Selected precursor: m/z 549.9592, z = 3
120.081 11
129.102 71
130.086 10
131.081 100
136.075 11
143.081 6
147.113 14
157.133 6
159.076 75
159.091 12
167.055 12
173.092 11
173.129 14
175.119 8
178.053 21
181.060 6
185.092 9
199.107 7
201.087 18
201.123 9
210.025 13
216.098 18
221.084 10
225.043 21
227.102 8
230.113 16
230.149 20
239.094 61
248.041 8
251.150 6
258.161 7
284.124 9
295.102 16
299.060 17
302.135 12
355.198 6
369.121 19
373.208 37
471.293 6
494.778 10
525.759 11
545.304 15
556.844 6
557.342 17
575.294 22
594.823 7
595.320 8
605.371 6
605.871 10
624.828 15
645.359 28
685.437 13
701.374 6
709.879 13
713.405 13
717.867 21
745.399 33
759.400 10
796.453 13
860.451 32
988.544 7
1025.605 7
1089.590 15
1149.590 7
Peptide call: SAAETVTKGGIM[Oxidation]LPEK
Certainty: 0.99
Close rivals: none
Modified residues: oxidation on M12
Molecular formula: C70H122N18O25S
Calculated mass: 1646.8549 Da
Precursor mass error: +0.5 ppm
Explained intensity: 48%
Bonds covered: 8 of 15
Precursor neutral mass: 1646.856 Da
Explained peaks:
a2	131.081
b2	159.076
y1-H2O	129.102
y3	373.208
y14²⁺	745.399
y8	860.451
y12²⁺	645.359
b3	230.113
y10	1089.590
y10²⁺	545.304
y1	147.113
y13²⁺	709.879
y8-CH4SO	796.453
AET internal	302.135
y1-NH3	130.086
y9²⁺	494.778
AET-H2O internal	284.124
y9	988.544
y3-H2O	355.198
y13-NH3²⁺	701.374

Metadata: Organisms in this study: Homo sapiens and Mus musculus. Proteolysis was carried out with trypsin. Acquisition instrument: Q Exactive.